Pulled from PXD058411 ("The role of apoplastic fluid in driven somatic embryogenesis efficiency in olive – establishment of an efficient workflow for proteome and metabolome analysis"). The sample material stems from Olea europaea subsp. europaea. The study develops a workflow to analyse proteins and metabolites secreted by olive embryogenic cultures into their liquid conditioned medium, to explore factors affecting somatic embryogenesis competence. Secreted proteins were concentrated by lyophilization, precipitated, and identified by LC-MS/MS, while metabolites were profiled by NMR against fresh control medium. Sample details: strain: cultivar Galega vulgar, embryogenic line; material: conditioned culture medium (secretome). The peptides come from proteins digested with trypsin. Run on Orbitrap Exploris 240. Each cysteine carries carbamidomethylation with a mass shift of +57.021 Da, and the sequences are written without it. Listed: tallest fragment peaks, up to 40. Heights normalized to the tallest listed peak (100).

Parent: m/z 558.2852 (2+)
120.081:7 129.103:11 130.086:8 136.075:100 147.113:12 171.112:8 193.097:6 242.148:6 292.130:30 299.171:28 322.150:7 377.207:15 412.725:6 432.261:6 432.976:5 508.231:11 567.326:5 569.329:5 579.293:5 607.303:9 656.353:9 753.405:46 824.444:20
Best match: AGYAPSHWVK
Confidence in the match: almost certain, 99%
PTMs: none | Precursor error: -0.1 ppm | Intensity explained: 80% | Order not fixed by the main ion series: A1-Y3, S6-H7, W8-V9
Fragment ions:
120.081 7 unassigned
129.103 11 y1-H2O
130.086 8 y1-NH3
136.075 100 immonium Y
147.113 12 y1
171.112 8 unassigned
193.097 6 unassigned
242.148 6 unassigned
292.130 30 b3
299.171 28 unassigned
322.150 7 int. PSH
377.207 15 y6++
412.725 6 y7++
432.261 6 y3
432.976 5 unassigned
508.231 11 int. PSHW
567.326 5 unassigned
569.329 5 unassigned
579.293 5 unassigned
607.303 9 int. PSHWV
656.353 9 y5
753.405 46 y6
824.444 20 y7